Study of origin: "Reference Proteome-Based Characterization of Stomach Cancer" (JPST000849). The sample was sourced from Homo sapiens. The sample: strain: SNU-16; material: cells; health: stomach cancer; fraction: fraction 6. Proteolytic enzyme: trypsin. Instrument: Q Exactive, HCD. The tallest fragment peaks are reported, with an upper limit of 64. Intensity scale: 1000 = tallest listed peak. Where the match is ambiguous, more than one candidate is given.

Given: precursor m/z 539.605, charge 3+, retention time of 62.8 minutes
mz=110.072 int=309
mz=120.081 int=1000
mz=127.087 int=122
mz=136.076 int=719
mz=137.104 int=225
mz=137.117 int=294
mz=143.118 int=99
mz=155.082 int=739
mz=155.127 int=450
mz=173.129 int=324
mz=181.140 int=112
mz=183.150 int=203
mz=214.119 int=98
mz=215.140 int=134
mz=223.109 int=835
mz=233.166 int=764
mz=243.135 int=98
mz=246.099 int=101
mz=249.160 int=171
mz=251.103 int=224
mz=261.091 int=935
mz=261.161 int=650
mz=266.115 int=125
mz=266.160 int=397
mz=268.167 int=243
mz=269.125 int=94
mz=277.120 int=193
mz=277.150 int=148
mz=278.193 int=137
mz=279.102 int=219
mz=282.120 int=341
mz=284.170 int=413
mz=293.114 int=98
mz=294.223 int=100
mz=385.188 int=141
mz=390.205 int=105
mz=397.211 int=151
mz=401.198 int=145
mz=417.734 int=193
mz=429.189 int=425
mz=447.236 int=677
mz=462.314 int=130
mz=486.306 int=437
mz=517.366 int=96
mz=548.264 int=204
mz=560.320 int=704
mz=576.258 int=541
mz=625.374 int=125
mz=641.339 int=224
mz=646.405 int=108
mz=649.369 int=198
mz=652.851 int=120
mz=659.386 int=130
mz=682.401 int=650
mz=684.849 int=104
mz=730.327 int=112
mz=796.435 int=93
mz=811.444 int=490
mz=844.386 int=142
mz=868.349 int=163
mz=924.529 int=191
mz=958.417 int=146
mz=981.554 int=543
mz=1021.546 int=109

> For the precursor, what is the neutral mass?
1615.793 Da, i.e. (m/z − 1.00728) × 3.

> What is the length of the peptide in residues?
Peptide length = 14 residues.

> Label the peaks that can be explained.
155.127 (y1+ +K(+8)), 284.170 (y2+ +E), 447.236 (y3+ +Y), 560.320 (y4+ +I), 659.386 (y5+ +V), 282.120 (b3+ +GSH), 429.189 (b4+ +F), 576.258 (b5+ +F), 730.327 (b7+ +PG), 958.417 (b9+ +NN), 137.117 (y1-H2O+), 266.160 (y2-H2O+), 548.264 (a5+), 269.125 (int PGN), 110.072 (imm(H)), 120.081 (imm(F)), 136.076 (imm(Y))

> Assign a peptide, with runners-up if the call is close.
GSHFFPGNNVIYEK(+8) 0.99

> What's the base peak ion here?
You are looking at imm(F) at m/z 120.081, which corresponds to the immonium ion of phenylalanine.

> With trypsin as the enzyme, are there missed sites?
None were missed.

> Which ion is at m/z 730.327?
The identity of the m/z 730.327 peak is b7+: the first 7 residues (GSHFFPG), charge 1+.

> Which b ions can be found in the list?
b3, b4, b5, b7 and b9.